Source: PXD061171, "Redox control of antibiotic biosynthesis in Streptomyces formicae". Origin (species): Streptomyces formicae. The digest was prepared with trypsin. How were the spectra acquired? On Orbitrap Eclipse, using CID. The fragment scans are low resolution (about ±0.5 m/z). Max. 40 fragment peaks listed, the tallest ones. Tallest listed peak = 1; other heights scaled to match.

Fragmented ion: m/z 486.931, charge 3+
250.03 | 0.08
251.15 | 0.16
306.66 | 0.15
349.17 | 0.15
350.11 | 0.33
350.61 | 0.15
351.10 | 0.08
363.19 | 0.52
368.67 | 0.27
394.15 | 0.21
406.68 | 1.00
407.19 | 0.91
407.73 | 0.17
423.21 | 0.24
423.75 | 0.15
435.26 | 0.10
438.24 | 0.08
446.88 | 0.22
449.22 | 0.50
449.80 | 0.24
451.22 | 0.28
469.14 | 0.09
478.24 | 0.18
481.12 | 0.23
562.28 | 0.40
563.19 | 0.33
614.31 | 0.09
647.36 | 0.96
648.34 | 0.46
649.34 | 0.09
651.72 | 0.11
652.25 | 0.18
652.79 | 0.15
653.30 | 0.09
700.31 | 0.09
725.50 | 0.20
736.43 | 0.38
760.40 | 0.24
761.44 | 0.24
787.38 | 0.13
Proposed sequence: (+304.21)-AGVDLHLNC(+57.02)R (prob. 0.99)
Modifications: a TMTpro tag on the N-terminus and carbamidomethylation on C9
Elemental formula: C55[13C]7H104N18[15N]2O18S
Calculated mass: 1457.7734 Da
Explained intensity: 39%
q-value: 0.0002
From protein: Glycerol-3-phosphate dehydrogenase (KY5_7304, A0A291QL83)
Protein positions: 185-194
Measured neutral mass: 1457.771 Da
Residues the ladder does not order: A1-D4, N8-R10
Fragment matches:
ion	m/z
y5^2	350.11
y6^2	406.68
y3	449.22
prec-H2O^3	481.12
y4	562.28
b4	647.36
b4 iso1	648.34
b5	760.40